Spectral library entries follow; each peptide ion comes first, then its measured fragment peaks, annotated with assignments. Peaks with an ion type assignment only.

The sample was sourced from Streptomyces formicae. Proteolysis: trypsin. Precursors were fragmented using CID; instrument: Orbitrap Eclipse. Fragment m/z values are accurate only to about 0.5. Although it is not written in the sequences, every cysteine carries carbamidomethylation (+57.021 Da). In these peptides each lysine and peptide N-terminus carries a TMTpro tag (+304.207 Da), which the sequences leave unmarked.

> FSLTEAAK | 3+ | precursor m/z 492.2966
368.2=4 b4-H2O++
377.2=5 b4++
432.7=27 b5-H2O++
441.8=27 b5++
451.3=80 y1
477.2=100 b6++
486.2=10 precursor-H2O+++
512.8=67 b7++ or y7++
522.4=44 y2
523.3=7 y2 iso1
593.4=12 y3
652.4=4 b3
753.5=6 b4
882.5=5 b5
Est. probability: 0.99

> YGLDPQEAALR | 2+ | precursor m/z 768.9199
430.2=4 y4
440.3=2 a1
468.3=6 b1
525.3=2 b2
638.3=3 b3
753.4=86 b4
754.5=6 b4 iso1
759.9=3 precursor-H2O++
784.4=100 y7
785.4=14 y7 iso1
1069.6=8 y10
1070.6=2 y10 iso1
1107.6=5 b7
1362.7=3 b10
Est. probability: 0.99